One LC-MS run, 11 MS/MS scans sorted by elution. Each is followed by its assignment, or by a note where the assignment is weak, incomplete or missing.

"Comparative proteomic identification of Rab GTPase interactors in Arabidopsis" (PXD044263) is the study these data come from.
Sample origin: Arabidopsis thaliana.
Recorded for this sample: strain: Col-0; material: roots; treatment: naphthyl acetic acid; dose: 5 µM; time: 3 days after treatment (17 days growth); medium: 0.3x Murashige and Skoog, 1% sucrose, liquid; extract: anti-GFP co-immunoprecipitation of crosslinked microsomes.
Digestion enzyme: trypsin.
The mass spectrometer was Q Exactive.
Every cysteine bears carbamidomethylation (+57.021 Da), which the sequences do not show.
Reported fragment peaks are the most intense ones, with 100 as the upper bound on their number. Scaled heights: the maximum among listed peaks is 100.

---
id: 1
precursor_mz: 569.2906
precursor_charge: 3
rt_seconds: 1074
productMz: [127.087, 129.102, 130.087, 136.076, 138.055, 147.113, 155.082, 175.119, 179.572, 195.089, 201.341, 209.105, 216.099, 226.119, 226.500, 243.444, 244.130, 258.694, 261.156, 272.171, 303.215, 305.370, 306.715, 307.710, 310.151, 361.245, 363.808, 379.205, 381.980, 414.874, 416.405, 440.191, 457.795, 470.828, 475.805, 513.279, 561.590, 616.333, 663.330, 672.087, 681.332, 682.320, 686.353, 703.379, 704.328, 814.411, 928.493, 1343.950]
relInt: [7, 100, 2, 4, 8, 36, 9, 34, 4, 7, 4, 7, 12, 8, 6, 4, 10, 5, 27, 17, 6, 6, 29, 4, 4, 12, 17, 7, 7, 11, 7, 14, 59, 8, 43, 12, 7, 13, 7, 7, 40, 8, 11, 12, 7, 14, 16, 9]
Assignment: AAVHSSQPPQAQKDNK (fairly confident)
Fragment assignments: 129.102 (y1-H2O); 130.087 (y1-NH3); 147.113 (y1); 244.130 (y2-NH3); 261.156 (y2); 379.205 (b4); 440.191 (internal HSSQ); 513.279 (y9++); 663.330 (b7-H2O); 681.332 (b7); 686.353 (y6-NH3); 703.379 (y6); 814.411 (y7-NH3); 928.493 (y8)

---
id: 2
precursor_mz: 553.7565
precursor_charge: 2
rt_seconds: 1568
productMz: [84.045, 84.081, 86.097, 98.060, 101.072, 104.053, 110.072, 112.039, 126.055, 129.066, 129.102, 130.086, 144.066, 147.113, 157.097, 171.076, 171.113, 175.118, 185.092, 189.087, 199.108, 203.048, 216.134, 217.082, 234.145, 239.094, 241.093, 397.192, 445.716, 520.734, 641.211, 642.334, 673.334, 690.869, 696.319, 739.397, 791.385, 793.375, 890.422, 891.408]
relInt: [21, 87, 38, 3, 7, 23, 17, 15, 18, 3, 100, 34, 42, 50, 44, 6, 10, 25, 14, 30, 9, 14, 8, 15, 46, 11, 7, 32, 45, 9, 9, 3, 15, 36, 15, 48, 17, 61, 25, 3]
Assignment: DTPPTETMSK (fairly confident)
Fragment assignments: 84.045 (imm(E-H2O)); 84.081 (imm(K-NH3)); 104.053 (imm(M)); 129.102 (y1-H2O); 130.086 (y1-NH3); 147.113 (y1); 189.087 (a2); 216.134 (y2-H2O); 217.082 (b2); 234.145 (y2); 397.192 (y7++); 445.716 (y8++); 696.319 (y6); 793.375 (y7); 890.422 (y8)

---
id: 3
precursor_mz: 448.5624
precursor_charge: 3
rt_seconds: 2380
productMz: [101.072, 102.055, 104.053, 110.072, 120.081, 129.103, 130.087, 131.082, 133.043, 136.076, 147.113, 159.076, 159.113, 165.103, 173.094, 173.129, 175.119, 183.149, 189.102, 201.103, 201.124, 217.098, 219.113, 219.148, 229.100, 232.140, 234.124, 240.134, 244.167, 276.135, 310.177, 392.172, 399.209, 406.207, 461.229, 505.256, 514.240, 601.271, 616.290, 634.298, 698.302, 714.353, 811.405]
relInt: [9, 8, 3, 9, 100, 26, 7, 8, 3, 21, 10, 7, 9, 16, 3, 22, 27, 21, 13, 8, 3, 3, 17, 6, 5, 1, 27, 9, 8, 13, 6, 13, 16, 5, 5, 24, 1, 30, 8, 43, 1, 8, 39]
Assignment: no peptide assigned

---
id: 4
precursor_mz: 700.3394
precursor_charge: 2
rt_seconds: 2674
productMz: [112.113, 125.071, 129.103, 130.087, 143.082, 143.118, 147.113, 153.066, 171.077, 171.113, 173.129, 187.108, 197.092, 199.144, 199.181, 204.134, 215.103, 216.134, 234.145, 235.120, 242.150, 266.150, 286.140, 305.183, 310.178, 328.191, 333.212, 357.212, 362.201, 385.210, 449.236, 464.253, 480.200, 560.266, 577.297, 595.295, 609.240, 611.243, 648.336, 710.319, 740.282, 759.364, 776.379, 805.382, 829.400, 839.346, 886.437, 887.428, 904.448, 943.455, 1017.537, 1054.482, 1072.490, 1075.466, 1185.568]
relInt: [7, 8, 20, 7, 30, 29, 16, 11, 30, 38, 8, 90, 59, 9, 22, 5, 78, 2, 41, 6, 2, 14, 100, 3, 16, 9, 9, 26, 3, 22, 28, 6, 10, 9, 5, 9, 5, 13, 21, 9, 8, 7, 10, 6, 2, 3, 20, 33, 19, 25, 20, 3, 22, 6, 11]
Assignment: VDLDCAKCYKK (tentative)
Fragment assignments: 129.103 (y1-H2O); 130.087 (y1-NH3); 147.113 (y1); 187.108 (a2); 197.092 (b2-H2O); 215.103 (b2); 310.178 (b3-H2O); 1054.482 (y8-H2O); 1072.490 (y8); 1185.568 (y9)

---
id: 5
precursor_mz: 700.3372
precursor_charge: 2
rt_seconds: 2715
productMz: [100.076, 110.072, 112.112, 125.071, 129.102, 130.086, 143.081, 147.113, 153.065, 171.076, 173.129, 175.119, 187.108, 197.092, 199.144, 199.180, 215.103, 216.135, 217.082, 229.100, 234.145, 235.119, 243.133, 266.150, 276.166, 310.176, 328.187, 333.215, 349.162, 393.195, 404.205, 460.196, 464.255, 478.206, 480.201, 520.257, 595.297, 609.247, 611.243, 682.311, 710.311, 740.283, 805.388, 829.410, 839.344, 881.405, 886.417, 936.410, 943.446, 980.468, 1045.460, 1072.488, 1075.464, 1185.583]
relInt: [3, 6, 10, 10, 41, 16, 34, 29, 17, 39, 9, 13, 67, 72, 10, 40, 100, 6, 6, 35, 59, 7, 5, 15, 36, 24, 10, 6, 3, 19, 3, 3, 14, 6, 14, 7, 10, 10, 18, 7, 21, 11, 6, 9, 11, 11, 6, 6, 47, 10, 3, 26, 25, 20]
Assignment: VDLDCAKCYKK (doubtful)
Fragment assignments: 129.102 (y1-H2O); 130.086 (y1-NH3); 147.113 (y1); 187.108 (a2); 197.092 (b2-H2O); 215.103 (b2); 310.176 (b3-H2O); 328.187 (b3); 1072.488 (y8); 1185.583 (y9)

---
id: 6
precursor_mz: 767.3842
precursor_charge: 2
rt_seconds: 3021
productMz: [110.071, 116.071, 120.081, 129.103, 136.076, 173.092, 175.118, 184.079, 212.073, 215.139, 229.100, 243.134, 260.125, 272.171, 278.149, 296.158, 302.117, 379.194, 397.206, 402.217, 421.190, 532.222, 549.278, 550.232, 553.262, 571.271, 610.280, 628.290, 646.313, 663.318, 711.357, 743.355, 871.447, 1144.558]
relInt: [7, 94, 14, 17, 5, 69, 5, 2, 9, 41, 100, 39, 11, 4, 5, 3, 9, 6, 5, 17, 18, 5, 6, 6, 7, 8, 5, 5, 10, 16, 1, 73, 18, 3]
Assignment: no confident match

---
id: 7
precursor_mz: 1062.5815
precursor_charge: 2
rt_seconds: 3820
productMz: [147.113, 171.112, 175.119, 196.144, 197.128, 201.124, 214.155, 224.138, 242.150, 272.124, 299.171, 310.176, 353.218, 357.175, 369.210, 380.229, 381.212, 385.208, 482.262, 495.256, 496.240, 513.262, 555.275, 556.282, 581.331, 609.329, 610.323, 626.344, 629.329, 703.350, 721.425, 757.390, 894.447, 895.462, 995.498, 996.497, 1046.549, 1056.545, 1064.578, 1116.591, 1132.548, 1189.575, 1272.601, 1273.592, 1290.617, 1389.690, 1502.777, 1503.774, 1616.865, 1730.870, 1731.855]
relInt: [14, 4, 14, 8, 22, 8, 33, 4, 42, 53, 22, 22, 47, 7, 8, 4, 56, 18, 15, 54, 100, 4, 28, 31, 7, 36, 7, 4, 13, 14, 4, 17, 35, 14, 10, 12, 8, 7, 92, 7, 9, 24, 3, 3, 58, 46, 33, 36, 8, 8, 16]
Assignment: no peptide assigned

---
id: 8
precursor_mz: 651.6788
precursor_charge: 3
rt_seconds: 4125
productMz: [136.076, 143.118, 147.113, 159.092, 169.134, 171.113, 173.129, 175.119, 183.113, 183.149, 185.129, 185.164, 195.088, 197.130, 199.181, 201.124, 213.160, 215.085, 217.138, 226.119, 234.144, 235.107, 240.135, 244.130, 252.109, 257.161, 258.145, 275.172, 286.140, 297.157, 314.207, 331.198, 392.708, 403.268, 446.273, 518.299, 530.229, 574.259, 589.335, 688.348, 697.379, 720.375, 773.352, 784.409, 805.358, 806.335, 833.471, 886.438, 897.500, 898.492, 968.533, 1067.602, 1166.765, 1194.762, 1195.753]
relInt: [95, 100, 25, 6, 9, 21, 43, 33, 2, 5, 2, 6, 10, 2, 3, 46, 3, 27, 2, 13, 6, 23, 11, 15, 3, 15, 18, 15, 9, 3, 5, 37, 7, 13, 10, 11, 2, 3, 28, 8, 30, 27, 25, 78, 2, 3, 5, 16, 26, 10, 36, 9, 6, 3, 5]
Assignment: unassigned

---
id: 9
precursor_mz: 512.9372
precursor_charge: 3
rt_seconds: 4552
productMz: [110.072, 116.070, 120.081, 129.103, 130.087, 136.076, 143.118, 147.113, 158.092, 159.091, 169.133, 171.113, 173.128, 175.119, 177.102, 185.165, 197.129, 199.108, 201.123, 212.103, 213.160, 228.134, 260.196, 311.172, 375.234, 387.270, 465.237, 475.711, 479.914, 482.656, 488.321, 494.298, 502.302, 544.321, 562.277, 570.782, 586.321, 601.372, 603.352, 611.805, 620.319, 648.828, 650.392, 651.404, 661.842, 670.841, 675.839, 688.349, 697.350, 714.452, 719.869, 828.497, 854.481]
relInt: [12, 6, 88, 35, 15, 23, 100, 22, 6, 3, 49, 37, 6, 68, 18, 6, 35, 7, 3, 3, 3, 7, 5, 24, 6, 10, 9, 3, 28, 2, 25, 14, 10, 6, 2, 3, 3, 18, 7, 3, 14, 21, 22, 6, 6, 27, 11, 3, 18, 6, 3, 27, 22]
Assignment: not identified

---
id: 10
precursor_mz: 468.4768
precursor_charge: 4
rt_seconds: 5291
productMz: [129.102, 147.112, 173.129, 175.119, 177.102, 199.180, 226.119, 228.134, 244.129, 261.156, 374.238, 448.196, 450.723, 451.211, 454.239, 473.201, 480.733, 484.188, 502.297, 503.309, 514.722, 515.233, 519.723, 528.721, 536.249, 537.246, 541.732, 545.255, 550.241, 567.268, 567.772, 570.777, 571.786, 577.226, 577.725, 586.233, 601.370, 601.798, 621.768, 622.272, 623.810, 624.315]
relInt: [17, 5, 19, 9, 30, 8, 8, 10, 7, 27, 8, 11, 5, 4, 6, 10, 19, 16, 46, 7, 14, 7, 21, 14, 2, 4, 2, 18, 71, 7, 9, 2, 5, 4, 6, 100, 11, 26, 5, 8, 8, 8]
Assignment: not identified

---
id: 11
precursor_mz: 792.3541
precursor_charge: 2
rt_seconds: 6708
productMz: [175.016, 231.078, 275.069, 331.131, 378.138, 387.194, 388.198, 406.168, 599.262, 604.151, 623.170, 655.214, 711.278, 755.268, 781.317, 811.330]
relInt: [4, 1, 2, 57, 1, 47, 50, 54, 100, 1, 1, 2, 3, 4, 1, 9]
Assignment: none found